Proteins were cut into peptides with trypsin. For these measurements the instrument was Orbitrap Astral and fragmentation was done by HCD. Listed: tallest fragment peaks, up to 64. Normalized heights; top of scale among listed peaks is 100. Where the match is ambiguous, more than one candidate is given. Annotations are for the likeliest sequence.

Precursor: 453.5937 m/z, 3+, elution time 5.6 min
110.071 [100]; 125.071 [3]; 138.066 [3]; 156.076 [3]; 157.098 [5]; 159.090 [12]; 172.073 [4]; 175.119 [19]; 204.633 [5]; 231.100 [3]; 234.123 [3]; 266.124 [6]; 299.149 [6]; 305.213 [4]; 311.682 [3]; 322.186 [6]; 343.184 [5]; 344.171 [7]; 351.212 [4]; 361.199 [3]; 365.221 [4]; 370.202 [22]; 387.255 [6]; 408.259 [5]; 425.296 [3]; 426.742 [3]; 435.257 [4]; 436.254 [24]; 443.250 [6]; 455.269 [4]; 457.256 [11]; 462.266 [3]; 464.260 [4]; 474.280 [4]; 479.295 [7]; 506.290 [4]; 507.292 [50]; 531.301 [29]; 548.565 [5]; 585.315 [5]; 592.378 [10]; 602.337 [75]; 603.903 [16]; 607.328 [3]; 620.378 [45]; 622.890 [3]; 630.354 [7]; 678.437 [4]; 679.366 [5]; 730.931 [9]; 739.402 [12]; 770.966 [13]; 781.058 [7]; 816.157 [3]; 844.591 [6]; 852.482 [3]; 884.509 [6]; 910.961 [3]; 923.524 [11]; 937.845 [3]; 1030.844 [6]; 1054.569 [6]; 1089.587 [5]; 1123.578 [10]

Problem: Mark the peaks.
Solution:
175.119	y1 +R
361.199	y2 +W
474.280	y3 +L
531.301	y4 +G
602.337	y5 +A
739.402	y6 +H
370.202	y6 2+
852.482	y7 +L
426.742	y7 2+
923.524	y8 +A
462.266	y8 2+
436.254	b1 +[TMTpro]-M
507.292	b2 +A
620.378	b3 +L
443.250	b6 2+ +HAG
344.171	y2-NH3
457.256	y3-NH3
585.315	y5-NH3
408.259	a1
479.295	a2
592.378	a3
266.124	internal-HAG
322.186	internal-ALH
110.071	imm. H
159.090	imm. W
305.213	intact tag

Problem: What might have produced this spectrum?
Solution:
* [TMTpro]-MALHAGLWR | 99%

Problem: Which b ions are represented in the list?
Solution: b1, b2, b3 and b6.

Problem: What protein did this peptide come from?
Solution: Voltage-dependent calcium channel gamma-7 subunit (CACNG7, P62955), residues 52 to 60.

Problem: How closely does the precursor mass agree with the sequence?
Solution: Against the calculated m/z of 453.5944, the error is -1.5 ppm.